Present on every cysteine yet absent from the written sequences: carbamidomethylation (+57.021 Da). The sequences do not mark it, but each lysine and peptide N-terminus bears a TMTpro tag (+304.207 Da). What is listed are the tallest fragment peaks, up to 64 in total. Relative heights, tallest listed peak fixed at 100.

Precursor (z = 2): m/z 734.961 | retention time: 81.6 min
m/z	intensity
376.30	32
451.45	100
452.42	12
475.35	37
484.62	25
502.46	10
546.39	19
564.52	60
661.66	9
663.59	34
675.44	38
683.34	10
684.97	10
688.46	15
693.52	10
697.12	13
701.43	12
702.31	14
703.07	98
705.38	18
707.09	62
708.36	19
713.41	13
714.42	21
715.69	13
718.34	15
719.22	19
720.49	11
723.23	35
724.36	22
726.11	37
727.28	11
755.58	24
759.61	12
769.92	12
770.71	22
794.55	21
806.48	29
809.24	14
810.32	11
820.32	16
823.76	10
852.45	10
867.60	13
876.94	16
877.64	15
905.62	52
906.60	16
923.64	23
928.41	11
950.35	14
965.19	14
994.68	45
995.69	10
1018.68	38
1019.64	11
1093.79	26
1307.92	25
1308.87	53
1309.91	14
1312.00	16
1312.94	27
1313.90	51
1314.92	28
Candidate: AVAEMVLK
Conf.: 0.99
Other possibilities: none found
Mods: only the fixed ones; Chemical formula: C54[13C]14H119N11[15N]4O17S; Calculated mass: 1467.8980 Da; Bonds covered: 7 of 7; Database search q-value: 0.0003; Protein match: FAD-dependent oxidoreductase domain-containing protein 1 (FOXRED1, Q96CU9); Protein positions: 451-458; Species: Homo sapiens; Precursor neutral mass: 1467.907 Da; Residues whose order the peaks leave open: none
Assigned peaks:
- 376.30: b1
- 451.45: y1
- 452.42: y1 isotope
- 475.35: b2
- 546.39: b3
- 564.52: y2
- 663.59: y3
- 675.44: b4
- 726.11: precursor-H2O++
- 794.55: y4
- 806.48: b5
- 877.64: a6
- 905.62: b6
- 923.64: y5
- 994.68: y6
- 995.69: y6 isotope
- 1018.68: b7
- 1019.64: b7 isotope
- 1093.79: y7

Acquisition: The material is from Homo sapiens. Experimental condition: strain: Ramos; material: cells. The protease used was trypsin. Frag. method: CID. Fragment tolerance: 0.5 m/z.